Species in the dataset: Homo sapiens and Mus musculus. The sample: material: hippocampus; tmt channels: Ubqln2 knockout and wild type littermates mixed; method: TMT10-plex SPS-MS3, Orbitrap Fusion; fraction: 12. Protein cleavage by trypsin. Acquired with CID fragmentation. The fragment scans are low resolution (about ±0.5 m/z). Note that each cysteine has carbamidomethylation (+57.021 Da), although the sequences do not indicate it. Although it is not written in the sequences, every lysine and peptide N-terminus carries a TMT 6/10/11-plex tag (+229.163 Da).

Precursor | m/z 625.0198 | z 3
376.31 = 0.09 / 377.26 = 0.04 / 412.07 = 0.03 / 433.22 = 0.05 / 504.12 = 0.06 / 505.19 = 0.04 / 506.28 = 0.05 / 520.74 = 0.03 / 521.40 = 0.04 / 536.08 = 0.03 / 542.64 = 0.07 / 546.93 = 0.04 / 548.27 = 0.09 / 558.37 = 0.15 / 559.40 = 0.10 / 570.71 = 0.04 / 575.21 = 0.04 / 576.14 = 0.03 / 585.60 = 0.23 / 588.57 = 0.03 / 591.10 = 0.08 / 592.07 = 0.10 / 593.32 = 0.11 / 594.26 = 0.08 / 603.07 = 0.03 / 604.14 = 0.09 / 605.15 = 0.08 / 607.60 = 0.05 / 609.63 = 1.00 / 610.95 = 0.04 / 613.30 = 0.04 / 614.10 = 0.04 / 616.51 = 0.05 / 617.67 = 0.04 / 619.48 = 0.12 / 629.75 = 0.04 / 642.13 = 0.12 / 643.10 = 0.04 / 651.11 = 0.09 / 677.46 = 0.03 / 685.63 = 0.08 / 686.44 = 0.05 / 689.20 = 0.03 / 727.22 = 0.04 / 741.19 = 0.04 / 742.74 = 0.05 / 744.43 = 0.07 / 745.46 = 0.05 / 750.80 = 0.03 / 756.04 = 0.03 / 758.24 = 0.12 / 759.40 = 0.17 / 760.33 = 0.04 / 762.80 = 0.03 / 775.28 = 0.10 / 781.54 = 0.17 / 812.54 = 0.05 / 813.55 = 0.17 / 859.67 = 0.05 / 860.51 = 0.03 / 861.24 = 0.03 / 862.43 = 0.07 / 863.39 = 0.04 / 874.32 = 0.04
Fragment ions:
- 376.31: y1
- 504.12: y2
- 558.37: y8^2
- 651.11: y10^2
- 758.24: b5
- 585.60: b9^2
Matches:
  VDQSVPANEISQK, probability 90%
Mods: only the fixed ones
Chemical formula: C75[13C]8H139N19[15N]2O27
Mass error: +0.9 ppm
Cleavages seen: 5 of 12
Species: Mus musculus
Observed mass: 1872.038 Da
Order taken from the database: V1-Q3, S4-V5, P6-E9, I10-S11